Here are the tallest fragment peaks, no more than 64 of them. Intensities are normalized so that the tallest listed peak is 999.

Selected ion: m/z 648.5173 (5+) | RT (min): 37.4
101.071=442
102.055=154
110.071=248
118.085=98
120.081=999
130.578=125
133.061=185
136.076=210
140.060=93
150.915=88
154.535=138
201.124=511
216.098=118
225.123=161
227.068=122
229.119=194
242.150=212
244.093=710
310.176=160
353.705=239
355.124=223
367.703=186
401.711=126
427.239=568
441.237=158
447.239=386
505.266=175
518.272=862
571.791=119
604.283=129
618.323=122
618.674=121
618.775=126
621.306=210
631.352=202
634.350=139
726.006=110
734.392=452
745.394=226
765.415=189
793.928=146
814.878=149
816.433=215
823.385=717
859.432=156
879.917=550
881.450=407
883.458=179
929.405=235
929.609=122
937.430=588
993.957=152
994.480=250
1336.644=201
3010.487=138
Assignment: LQQHNLFQDQIDIGDHYDIEANIAHYK, 0.99
Modified residues: none; Molecular formula: C144H212N40O46; Error: +0.7 ppm; Matched intensity: 70%; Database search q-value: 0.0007; Source protein: Allergen Cr-PI (ANN_14360, A0ABQ8SW39); Taxon: Periplaneta americana
Peak annotations:
| m/z | ion |
|---|---|
| 101.07 | imm Q |
| 102.06 | imm E |
| 110.07 | imm H |
| 120.08 | imm F |
| 136.08 | imm Y |
| 201.12 | int. ID-CO |
| 216.10 | int. QD-CO |
| 225.12 | b2-NH3 |
| 229.12 | int. ID |
| 242.15 | b2 |
| 244.09 | int. QD |
| 310.18 | y2 |
| 367.70 | b6(2+) |
| 441.24 | b7(2+) |
| 447.24 | y3 |
| 505.27 | b8(2+) |
| 518.27 | y4 |
| 604.28 | b5-NH3 |
| 621.31 | b5 |
| 631.35 | y5 |
| 734.39 | b6 |
| 745.39 | y6 |
| 814.88 | y14-NH3(2+) |
| 816.43 | y7 |
| 823.39 | y14(2+) |
| 879.92 | y15(2+) |
| 881.45 | b7 |
| 937.43 | y16(2+) |
| 1336.64 | y11 |

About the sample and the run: Taxonomy: Periplaneta americana. Proteome of brain tissue from American cockroaches killed by exposure to a commercial pesticide (Laxman Rekha) was profiled to identify proteins expressed under pesticide stress. A single pooled brain lysate from treated insects was analysed. Sample details: material: brain tissue; treatment: commercial pesticide (Laxman Rekha). The proteins were cleaved with trypsin. Tandem mass spectra were obtained on Q Exactive by means of HCD fragmentation.